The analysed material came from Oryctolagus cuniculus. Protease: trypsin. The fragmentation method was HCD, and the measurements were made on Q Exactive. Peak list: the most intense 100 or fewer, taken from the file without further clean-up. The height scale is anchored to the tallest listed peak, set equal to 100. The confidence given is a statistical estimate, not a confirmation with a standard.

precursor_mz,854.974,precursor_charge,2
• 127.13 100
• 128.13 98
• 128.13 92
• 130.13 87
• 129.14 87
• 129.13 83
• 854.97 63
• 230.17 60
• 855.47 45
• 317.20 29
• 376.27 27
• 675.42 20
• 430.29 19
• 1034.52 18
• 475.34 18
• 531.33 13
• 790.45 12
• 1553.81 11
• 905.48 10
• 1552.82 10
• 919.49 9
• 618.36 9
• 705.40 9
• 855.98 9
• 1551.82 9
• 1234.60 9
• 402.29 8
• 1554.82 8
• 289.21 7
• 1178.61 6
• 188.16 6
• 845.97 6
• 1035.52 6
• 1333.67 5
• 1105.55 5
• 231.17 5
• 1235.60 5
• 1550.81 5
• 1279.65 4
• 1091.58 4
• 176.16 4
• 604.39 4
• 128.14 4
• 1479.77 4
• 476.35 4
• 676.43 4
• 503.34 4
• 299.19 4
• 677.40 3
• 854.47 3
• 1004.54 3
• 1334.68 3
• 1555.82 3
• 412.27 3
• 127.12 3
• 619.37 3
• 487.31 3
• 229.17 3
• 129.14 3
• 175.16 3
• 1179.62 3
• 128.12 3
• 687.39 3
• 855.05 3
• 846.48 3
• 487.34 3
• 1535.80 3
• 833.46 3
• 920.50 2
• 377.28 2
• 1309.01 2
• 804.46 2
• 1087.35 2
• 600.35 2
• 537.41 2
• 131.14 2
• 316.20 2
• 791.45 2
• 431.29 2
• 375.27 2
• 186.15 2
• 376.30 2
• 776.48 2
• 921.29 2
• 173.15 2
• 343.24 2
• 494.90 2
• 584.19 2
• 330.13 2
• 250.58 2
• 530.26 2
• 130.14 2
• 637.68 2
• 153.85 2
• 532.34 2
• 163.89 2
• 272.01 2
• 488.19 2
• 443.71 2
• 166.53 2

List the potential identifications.
(tmt)-SLTSSVDDAEVK(tmt) (0.99)

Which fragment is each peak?
127.12: reporter ion | 127.13: reporter ion | 128.12: reporter ion | 128.13: reporter ion | 128.13: reporter ion | 128.14: reporter ion | 129.13: reporter ion | 129.14: reporter ion | 129.14: reporter ion | 130.13: reporter ion | 130.14: reporter ion | 131.14: reporter ion | 230.17: whole tag | 231.17: whole tag 13C | 289.21: a1 | 317.20: b1 | 376.27: y1 | 377.28: y1 13C | 402.29: a2 | 412.27: b2-18 | 430.29: b2 | 431.29: b2 13C | 475.34: y2 | 476.35: y2 13C | 503.34: a3 | 531.33: b3 | 532.34: b3 13C | 600.35: b4-18 | 604.39: y3 | 618.36: b4 | 619.37: b4 13C | 675.42: y4 | 676.43: y4 13C | 677.40: a5 | 687.39: b5-18 | 705.40: b5 | 790.45: y5 | 791.45: y5 13C | 804.46: b6 | 845.97: prec-18^2+ | 846.48: prec-18^2+ 13C | 854.97: prec^2+ | 855.47: prec^2+ 13C | 855.98: prec^2+ 13C2 | 905.48: y6 | 919.49: b7 | 920.50: b7 13C | 1004.54: y7 | 1034.52: b8 | 1035.52: b8 13C | 1091.58: y8 | 1105.55: b9 | 1178.61: y9 | 1179.62: y9 13C | 1234.60: b10 | 1235.60: b10 13C | 1279.65: y10 | 1333.67: b11

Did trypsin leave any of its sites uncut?
Missed sites: 0.

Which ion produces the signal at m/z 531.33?
The identity of the m/z 531.33 peak is b3: the first 3 residues (SLT), charge 1+.